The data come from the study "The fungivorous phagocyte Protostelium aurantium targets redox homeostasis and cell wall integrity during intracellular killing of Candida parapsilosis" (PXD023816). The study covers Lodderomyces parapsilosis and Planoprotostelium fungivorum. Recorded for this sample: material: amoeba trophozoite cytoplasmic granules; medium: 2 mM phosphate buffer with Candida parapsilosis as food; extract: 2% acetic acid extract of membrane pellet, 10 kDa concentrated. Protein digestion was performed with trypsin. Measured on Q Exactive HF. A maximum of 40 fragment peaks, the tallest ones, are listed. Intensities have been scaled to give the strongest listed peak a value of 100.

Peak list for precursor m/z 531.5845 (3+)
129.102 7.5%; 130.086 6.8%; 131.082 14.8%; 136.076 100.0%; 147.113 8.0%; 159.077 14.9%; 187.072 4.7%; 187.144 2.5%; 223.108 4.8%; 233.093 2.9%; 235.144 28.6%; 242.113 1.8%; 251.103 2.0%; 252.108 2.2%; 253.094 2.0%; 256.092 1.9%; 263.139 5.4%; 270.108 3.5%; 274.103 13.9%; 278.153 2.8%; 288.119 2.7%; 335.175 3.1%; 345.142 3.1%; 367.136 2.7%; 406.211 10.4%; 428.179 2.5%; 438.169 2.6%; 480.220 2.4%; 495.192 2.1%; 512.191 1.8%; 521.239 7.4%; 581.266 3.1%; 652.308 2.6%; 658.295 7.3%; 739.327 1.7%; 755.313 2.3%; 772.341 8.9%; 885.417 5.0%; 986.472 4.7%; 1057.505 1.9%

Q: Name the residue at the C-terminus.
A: Lysine [K].

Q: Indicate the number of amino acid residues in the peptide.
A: 15 residues.

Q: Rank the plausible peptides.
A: VYSADATLNHDAGMK - high

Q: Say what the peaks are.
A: 136.08 [imm. Y] | 235.14 [a2] | 159.08 [internal SA] | 131.08 [internal SA-28] | 274.10 [internal SAD] | 406.21 [y4] | 772.34 [y7] | 147.11 [y1] | 129.10 [y1-18] | 521.24 [y5] | 658.30 [y6] | 130.09 [y1-17] | 263.14 [b2] | 885.42 [y8] | 223.11 [internal YS-28] | 986.47 [y9] | 187.07 [internal AD] | 270.11 [internal DAT-18] | 345.14 [internal SADA] | 335.18 [y3] | 233.09 [internal YS-18] | 278.15 [y2] | 288.12 [internal DAT] | 367.14 [internal NHD] | 480.22 [internal LNHD] | 755.31 [y7-17] | 252.11 [internal NH] | 251.10 [internal YS] | 253.09 [internal HD] | 256.09 [internal SAD-18] | 1057.51 [y10]

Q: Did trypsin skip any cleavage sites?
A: Missed cleavages: none.

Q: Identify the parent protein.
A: X8 domain-containing protein (PROFUN_12155, A0A2P6N8B9, Planoprotostelium fungivorum), residues 76 to 90.

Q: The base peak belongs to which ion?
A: m/z 136.076 is assigned as imm. Y, that is, the immonium ion of tyrosine.